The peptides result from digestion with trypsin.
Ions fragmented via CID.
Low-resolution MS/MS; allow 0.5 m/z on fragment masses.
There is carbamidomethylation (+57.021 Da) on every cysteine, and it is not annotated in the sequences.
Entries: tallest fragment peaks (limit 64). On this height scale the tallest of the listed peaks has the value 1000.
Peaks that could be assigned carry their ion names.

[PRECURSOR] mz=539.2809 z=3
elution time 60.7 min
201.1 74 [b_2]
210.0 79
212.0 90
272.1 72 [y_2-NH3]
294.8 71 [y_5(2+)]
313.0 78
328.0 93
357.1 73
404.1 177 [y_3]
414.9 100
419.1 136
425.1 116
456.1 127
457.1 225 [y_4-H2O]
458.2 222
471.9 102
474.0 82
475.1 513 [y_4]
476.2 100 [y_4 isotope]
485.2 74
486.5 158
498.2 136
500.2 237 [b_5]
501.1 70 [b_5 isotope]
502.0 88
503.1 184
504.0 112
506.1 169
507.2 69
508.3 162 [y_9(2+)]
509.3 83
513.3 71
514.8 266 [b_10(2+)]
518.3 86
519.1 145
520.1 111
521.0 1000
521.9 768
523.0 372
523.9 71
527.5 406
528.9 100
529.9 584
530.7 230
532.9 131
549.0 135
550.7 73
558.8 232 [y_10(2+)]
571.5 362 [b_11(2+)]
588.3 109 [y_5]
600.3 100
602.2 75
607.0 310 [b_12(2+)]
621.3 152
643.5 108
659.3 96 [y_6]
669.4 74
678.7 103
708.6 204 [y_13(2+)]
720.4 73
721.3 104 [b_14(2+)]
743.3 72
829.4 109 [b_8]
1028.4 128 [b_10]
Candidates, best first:
1. SLEGLTVEQALADNR	0.99
Mods: none | Calculated monoisotopic mass: 1614.8213 Da | Explained intensity: 33% | Bonds covered: 9 of 14 | Precursor neutral mass: 1614.821 Da | Order not fixed by the main ion series: S1-L2, E3-L5, V7-E8, D13-N14